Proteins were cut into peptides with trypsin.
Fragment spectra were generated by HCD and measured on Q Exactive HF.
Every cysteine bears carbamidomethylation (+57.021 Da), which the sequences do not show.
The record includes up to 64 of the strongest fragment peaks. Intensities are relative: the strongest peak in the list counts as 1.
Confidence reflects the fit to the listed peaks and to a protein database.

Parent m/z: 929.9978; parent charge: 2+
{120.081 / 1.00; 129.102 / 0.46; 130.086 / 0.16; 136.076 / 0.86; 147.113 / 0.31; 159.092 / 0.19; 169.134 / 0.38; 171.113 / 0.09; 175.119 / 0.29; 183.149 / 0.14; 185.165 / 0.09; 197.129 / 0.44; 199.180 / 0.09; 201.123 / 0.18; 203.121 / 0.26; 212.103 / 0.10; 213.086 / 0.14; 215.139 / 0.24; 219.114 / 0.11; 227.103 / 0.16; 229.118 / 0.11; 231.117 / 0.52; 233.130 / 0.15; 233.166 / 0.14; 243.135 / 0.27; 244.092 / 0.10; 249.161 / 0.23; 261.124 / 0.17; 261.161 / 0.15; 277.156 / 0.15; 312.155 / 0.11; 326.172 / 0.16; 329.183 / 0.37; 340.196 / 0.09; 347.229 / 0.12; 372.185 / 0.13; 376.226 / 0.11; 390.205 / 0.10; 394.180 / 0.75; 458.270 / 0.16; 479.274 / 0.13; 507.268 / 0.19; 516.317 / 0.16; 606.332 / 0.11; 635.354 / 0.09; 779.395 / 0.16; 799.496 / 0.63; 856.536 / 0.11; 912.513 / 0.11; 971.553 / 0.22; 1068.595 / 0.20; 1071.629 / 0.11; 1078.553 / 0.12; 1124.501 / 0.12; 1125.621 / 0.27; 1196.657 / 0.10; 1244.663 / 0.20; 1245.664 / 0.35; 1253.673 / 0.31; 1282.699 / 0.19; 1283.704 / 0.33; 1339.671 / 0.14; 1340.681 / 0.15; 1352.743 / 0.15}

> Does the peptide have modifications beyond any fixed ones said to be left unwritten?
No, nothing to report.

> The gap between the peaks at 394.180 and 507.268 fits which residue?
Taking the difference yields 113.088, in agreement with leucine or isoleucine (L/I), residue mass 113.084.

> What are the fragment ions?
147.11 -> y(1), 347.23 -> y(3), 799.50 -> y(7), 971.55 -> y(9), 1068.60 -> y(10), 1125.62 -> y(11), 1196.66 -> y(12), 1253.67 -> y(13), 1352.74 -> y(14), 231.12 -> b(2), 394.18 -> b(3), 507.27 -> b(4), 606.33 -> b(5), 129.10 -> y(1)-H2O, 130.09 -> y(1)-NH3, 203.12 -> a(2), 212.10 -> internal-GPG, 376.23 -> internal-VYI, 136.08 -> Y immonium

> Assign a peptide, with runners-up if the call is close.
MVYIVGAGPGDPELITVK
Probability: 0.90

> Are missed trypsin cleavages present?
No missed cleavages.

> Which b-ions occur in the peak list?
b2, b3, b4 and b5.

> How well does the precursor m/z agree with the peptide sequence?
Calculation gives m/z 930.0028, hence an error of -5.4 ppm.